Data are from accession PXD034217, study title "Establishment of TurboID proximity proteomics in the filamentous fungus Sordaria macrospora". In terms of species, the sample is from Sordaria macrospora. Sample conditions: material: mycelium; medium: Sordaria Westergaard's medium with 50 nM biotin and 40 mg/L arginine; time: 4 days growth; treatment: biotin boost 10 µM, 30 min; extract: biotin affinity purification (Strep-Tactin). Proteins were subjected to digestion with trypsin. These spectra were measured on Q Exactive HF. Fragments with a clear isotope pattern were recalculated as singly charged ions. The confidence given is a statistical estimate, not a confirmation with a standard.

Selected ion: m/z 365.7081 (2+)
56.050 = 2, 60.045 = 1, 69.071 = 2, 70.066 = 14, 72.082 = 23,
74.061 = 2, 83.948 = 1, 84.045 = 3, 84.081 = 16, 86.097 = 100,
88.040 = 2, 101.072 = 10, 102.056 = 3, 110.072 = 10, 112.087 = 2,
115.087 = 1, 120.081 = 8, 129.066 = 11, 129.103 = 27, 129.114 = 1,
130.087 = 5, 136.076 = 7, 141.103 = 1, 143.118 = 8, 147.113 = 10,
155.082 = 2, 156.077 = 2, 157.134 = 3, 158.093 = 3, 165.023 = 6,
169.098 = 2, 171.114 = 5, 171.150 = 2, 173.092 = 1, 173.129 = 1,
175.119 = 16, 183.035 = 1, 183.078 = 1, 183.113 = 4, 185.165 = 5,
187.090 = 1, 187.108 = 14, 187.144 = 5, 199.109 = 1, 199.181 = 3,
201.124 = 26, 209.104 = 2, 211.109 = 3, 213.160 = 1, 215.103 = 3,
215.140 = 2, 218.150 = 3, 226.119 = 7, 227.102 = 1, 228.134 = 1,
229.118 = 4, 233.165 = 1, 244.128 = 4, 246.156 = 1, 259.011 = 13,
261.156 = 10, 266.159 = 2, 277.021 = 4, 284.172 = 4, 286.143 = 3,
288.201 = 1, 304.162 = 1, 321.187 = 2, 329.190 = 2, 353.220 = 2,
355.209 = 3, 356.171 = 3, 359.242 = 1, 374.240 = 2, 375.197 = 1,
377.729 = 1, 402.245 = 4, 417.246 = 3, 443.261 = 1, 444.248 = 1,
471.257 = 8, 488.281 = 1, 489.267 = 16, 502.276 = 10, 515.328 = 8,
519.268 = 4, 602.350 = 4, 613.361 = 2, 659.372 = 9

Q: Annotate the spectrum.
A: 147.113 y1 | 261.156 y2 | 374.240 y3 | 489.267 y4 | 602.350 y5 | 659.372 y6 | 129.066 b2 | 129.103 y1-H2O | 130.087 y1-NH3 | 244.128 y2-NH3 | 471.257 y4-H2O | 321.187 y6-H2O(2+) | 101.072 a2 | 84.081 immonium K-NH3 | 86.097 immonium L/I

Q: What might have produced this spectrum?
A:
1) AGIS(+27.99)LNK [good, 90%]

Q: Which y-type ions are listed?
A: y1, y2, y3, y4, y5 and y6.

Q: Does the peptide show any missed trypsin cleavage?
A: Count: 0.

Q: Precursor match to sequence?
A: By calculation the m/z is 365.7083, which means an error of -0.6 ppm.

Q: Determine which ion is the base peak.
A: m/z 86.097 is identified as immonium L/I, representing the immonium ion of leucine or isoleucine.